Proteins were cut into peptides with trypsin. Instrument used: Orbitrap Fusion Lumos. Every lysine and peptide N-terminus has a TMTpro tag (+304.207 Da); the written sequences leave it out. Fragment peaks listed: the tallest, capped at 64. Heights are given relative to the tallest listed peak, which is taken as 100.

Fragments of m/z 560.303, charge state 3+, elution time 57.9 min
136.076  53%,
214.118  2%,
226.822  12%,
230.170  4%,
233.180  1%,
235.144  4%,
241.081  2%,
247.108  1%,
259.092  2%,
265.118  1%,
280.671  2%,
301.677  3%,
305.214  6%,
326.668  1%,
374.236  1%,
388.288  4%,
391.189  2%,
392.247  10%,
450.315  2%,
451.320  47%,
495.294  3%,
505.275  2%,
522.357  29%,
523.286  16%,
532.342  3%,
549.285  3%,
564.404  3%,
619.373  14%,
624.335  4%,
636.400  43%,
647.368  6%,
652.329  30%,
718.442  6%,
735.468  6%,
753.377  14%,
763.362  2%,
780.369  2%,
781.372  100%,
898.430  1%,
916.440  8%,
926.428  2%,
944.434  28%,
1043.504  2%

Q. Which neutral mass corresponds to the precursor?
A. 1677.887 Da = 3 × (m/z − 1.00728).

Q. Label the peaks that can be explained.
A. 451.320 [y1], 522.357 [y2], 636.400 [y3], 735.468 [y4], 392.247 [b1], 523.286 [b2], 652.329 [b3], 781.372 [b4], 944.434 [b5], 1043.504 [b6], 619.373 [y3-NH3], 718.442 [y4-NH3], 505.275 [b2-H2O], 763.362 [b4-H2O], 926.428 [b5-H2O], 495.294 [a2], 624.335 [a3], 753.377 [a4], 916.440 [a5], 214.118 [VN internal], 241.081 [EE-H2O internal], 259.092 [EE internal], 136.076 [Imm-Y], 305.214 [tag ion]

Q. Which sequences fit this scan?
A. SMEEYVNAK
ID confidence: secure, 99%
Other candidates: none